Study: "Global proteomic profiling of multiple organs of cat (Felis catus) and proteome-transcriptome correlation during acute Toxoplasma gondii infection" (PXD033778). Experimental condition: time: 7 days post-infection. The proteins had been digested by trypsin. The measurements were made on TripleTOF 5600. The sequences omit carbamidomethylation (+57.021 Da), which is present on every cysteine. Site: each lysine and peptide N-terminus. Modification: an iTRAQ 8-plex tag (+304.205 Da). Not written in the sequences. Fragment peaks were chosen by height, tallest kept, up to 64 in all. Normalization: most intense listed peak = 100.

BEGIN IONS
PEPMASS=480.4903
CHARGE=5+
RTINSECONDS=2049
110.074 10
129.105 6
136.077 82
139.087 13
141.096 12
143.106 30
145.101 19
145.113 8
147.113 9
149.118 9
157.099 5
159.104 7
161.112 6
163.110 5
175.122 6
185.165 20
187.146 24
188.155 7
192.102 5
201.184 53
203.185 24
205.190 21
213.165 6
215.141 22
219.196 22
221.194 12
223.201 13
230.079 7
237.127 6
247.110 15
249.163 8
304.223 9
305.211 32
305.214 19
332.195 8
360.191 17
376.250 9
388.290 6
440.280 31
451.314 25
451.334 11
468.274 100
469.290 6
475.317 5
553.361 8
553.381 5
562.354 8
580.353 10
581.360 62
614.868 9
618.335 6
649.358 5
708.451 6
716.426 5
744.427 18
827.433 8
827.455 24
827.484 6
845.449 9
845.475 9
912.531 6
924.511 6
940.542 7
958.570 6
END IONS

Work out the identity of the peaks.
y1+: 451.314
y2+: 580.353
y5++: 614.868
b1+: 468.274
b2+: 581.360
b3+: 744.427
b4+: 845.475
b5+: 958.570
y2-H2O+: 562.354
b4-H2O+: 827.455
b5-H2O+: 940.542
a1+: 440.280
a2+: 553.361
a3+: 716.426
immonium Y: 136.077
intact tag: 305.211

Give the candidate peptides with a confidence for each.
YLYTLVITDKEK
Probability correct: 0.99

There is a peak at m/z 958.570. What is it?
The peak at m/z 958.570 belongs to b5+, i.e. the first 5 residues (YLYTL), charge 1+.